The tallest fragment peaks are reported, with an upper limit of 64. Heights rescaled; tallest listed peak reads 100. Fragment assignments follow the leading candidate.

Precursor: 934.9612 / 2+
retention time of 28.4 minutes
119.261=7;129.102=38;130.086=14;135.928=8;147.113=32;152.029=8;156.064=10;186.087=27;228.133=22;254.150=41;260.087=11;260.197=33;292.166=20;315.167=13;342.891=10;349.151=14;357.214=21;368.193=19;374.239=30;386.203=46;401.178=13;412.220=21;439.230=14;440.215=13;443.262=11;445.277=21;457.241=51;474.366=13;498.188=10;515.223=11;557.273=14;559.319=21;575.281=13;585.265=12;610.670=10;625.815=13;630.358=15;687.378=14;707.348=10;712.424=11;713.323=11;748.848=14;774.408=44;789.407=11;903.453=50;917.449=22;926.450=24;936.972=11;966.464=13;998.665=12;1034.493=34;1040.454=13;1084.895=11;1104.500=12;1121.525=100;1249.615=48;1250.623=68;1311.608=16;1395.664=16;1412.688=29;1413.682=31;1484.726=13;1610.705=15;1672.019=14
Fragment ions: y1 (147.113), y2 (260.197), y3 (374.239), y4 (445.277), y5 (559.319), y6 (630.358), y7 (687.378), y8 (774.408), y9 (903.453), y10 (1034.493), y11 (1121.525), y12 (1249.615), y13 (1412.688), b4 (386.203), b5 (457.241), b9 (966.464), y1-18 (129.102), y1-17 (130.086), y3-17 (357.214), y11-17 (1104.500), y13-17 (1395.664), b3-18 (254.150), b4-18 (368.193), b5-18 (439.230), b5-17 (440.215), parent-17^2 (926.450), int. NA (186.087), int. LN (228.133), int. YK (292.166), int. SLN (315.167), int. NAY (349.151), y12 iso1 (1250.623), y13 iso1 (1413.682)
Peptide candidates:
  ASLNAYKSMESGANANLK, 99%
Molecular formula: C78H129N23O28S; Monoisotopic mass: 1867.9098 Da; Explained intensity: 72%; Cleavages seen: 14 of 17; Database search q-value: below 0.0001; From protein: MotA/TolQ/ExbB proton channel family protein (CLI71_07610, A0A0H5B5E1); Position in protein: 137-154; Neutral mass: 1867.908 Da

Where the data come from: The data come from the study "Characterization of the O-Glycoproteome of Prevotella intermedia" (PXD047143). Sample organism: Prevotella intermedia ATCC 25611 = DSM 20706. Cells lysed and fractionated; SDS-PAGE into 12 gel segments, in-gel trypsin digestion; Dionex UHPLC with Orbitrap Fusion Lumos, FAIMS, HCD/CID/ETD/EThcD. The peptides come from proteins digested with trypsin. Tandem mass spectra were obtained on Orbitrap Fusion Lumos.